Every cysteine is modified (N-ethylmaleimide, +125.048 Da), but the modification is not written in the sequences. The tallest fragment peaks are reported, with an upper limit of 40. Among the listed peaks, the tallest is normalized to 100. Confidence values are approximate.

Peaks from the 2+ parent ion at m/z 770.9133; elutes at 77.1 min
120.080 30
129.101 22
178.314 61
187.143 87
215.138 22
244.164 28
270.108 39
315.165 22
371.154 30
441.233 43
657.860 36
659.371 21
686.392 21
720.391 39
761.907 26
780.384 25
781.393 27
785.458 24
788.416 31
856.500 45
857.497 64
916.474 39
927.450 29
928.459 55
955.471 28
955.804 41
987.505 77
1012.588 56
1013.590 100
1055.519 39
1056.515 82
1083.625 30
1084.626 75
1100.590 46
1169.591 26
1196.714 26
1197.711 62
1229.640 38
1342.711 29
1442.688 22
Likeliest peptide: TPLELAQEAAEQLK (confidence 99%)
Modified residues: none | Molecular formula: C67H113N17O24 | Mass error: -1.6 ppm | Intensity explained: 25% | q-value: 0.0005 | Observed mass: 1539.812 Da
Explained peaks: 129.10 -> y1-H2O | 441.23 -> b4 | 659.37 -> y6 | 720.39 -> y13 2+ | 761.91 -> prec-H2O 2+ | 788.42 -> y7 | 916.47 -> y8 | 987.51 -> y9 | 1100.59 -> y10 | 1229.64 -> y11 | 1342.71 -> y12

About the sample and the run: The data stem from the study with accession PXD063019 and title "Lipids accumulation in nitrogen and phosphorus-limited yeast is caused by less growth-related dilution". Species listed for the study: Yarrowia lipolytica and Rhodotorula toruloides. Proteins were cut into peptides with trypsin. Note that fragmentation was by HCD.